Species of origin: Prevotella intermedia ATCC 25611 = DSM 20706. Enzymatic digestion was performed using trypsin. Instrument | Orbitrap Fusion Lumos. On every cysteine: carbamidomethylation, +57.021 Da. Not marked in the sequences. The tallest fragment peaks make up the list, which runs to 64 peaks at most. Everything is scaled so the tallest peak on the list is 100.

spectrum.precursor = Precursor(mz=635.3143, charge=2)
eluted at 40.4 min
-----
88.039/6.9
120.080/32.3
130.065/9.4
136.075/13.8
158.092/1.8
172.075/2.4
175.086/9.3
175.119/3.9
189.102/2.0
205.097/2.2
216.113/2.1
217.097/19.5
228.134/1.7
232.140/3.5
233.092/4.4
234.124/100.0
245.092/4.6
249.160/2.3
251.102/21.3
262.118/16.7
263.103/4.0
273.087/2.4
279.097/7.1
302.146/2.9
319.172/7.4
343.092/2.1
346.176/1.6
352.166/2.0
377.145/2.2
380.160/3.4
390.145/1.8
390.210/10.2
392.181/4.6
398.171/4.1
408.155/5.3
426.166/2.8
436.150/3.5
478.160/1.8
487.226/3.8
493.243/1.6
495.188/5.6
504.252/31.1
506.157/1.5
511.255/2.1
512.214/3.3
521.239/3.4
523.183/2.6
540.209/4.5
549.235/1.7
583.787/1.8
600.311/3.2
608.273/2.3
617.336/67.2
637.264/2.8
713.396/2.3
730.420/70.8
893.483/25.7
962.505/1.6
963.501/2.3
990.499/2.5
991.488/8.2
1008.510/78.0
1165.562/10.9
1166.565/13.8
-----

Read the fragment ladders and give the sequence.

For the precursor at m/z 635.3143 in charge state 2+, the neutral mass is 1268.614 Da.

y series, read from the C-terminus, beginning at water plus a proton (19.018):
y1 175.119: +156.101 = R
y2 232.140: +57.021 = G
y3 319.172: +87.032 = S
y4 390.210: +71.038 = A
y5 504.252: +114.042 = N
y6 617.336: +113.084 = L/I
y7 730.420: +113.084 = L/I
y8 893.483: +163.063 = Y
y9 1008.510: +115.027 = D
Last y ion to MH+: 261.11 = possibly F + N (order not shown)

b series, read from the N-terminus, beginning at a proton (1.007):
b2 262.118: +261.111 = possibly F + N (order not shown)
b3 377.145: +115.027 = D
b4 540.209: +163.064 = Y

Putting the steps together: [261.111]DYLLNASGR. This is not a full sequence. L stands for leucine or isoleucine, which have the same mass.

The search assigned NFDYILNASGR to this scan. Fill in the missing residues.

261.111: NF, 261.111 by calculation
Total: 1268.615 Da calculated, 1268.614 Da from the precursor.

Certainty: 0.99
Ions assigned: 88.039 is imm(D), 120.080 is imm(F), 136.075 is imm(Y), 158.092 is y1-NH3, 175.119 is y1, 228.134 is int LN, 232.140 is y2, 234.124 is a2, 245.092 is b2-NH3, 251.102 is int DY-CO, 262.118 is b2, 263.103 is int FD, 279.097 is int DY, 302.146 is y3-NH3, 319.172 is y3, 377.145 is b3, 390.210 is y4, 392.181 is int DYI, 426.166 is int FDY, 487.226 is y5-NH3, 504.252 is y5, 512.214 is a4, 523.183 is b4-NH3, 540.209 is b4, 600.311 is y6-NH3, 617.336 is y6, 713.396 is y7-NH3, 730.420 is y7, 893.483 is y8, 990.499 is y9-H2O, 991.488 is y9-NH3, 1008.510 is y9